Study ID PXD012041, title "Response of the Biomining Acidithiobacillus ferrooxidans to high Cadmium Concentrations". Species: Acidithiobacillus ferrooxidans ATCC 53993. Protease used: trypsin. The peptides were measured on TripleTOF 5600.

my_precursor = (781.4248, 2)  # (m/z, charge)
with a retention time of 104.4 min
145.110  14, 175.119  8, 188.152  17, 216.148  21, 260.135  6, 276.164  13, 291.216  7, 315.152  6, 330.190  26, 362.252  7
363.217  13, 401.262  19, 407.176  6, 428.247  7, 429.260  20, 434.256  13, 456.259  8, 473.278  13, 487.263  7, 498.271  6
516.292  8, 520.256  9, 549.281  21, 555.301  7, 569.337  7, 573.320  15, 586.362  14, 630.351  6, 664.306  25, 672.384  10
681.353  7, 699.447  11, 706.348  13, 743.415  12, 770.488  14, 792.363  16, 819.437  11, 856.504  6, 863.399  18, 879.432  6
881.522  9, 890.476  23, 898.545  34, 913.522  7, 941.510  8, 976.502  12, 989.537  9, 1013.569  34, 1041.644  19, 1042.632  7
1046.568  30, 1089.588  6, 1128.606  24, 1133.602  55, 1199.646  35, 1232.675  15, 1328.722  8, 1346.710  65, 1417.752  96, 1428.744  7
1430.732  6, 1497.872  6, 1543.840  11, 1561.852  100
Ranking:
#1 [iTRAQ4plex]-AFADDQAIIGGLAR	99%
Mods: an iTRAQ 4-plex tag on the N-terminus; Intensity explained: 51%; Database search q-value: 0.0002; Protein match: Acetyl-coenzyme A carboxylase carboxyl transferase subunit alpha (accA, B5EQR6); Taxon: Acidithiobacillus ferrooxidans
Peak annotations:
- 175.12: y1
- 473.28: y5
- 586.36: y6
- 699.45: y7
- 770.49: y8
- 898.55: y9
- 1013.57: y10
- 1128.61: y11
- 1199.65: y12
- 1346.71: y13
- 216.15: b1
- 363.22: b2
- 434.26: b3
- 549.28: b4
- 664.31: b5
- 792.36: b6
- 863.40: b7
- 976.50: b8
- 1089.59: b9
- 456.26: y5-NH3
- 569.34: y6-NH3
- 881.52: y9-NH3
- 1328.72: y13-H2O
- 188.15: a1
- 1561.85: prec
- 145.11: intact tag